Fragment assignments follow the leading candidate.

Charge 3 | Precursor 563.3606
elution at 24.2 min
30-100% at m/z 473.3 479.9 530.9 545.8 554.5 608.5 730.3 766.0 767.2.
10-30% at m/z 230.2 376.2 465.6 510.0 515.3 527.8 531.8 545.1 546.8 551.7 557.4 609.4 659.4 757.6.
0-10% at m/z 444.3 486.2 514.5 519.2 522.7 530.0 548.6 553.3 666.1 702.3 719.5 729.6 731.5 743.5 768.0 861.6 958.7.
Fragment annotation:
y1: 376.2
y5: 958.7
y5++: 479.9
y6++: 515.3
y9++: 666.1
b4: 659.4
b5: 730.3
y2 or b2: 473.3
y8++ or b8++: 608.5
prec-H2O+++: 557.4
b5 isotope: 731.5
Ranked matches:
* K(tmt)DSVAAGK(tmt)PK(tmt), 80%
* (tmt)-KDSVAAGK(tmt)PK(tmt), 15%
Neutral mass: 1687.060 Da

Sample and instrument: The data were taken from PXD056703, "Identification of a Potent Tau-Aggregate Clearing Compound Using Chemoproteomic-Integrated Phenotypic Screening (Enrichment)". This one is from Homo sapiens. Digestion protease: trypsin. Instrument: Orbitrap Fusion Lumos; fragmentation: CID. Fragment tolerance: 0.5 m/z.